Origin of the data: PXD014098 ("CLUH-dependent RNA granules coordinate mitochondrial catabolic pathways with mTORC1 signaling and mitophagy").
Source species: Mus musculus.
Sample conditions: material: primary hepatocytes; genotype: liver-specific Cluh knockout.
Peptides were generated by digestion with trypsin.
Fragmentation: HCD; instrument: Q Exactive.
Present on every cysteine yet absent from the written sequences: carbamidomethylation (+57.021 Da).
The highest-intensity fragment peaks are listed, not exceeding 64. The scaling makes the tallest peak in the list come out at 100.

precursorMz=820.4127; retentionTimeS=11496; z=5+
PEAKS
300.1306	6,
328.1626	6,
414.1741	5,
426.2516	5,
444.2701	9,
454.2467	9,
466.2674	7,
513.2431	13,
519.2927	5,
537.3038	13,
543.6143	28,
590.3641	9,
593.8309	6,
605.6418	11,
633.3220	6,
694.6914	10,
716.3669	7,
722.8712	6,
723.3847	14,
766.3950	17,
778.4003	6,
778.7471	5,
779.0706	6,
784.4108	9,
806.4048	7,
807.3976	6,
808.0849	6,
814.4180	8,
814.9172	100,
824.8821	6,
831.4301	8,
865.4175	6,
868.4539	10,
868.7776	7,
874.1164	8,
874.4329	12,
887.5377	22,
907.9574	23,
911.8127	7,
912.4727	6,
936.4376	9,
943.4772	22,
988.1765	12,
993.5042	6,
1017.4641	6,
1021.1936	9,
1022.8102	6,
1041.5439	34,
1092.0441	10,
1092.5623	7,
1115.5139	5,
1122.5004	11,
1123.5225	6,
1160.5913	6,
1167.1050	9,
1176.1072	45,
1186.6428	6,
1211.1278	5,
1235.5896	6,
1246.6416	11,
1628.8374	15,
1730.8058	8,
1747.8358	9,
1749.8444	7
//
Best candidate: LFATEATSDWLNANNVPATPVAWPSQ(deam)EGQNPSLSSIRK (prob. 85%)
Modified residues: deamidation on Q26 | Error: +3.4 ppm | Intensity explained: 68% | From protein: Carbamoyl-phosphate synthase [ammonia], mitochondrial (Cps1, Q8C196) | Residues: 1388-1425 | Order taken from the database: L1-A6, T7-D9, N12-V16, P17-A18, P20-V21, Q26-E27, G28-N30, P31-L33, S34-K38
Fragment ions: 300.1306 [NAN internal], 328.1626 [NNV internal], 414.1741 [NANN internal], 444.2701 [y8++], 454.2467 [PVAW internal], 466.2674 [PATPV internal], 537.3038 [PATPVA internal], 543.6143 [y15+++], 590.3641 [y5], 593.8309 [y11++], 605.6418 [y16+++], 633.3220 [b6], 694.6914 [y19+++], 716.3669 [b7-H2O], 722.8712 [y13++], 766.3950 [y14++], 784.4108 [y22+++], 806.4048 [y15-NH3++], 814.9172 [y15++], 887.5377 [y8], 907.9574 [y16++], 936.4376 [b9], 943.4772 [y17++], 1041.5439 [y19++], 1092.0441 [y20++], 1122.5004 [b10], 1167.1050 [y22-H2O++], 1176.1072 [y22++], 1186.6428 [y11], 1235.5896 [b11], 1628.8374 [y15], 1730.8058 [b16-NH3], 1747.8358 [b16]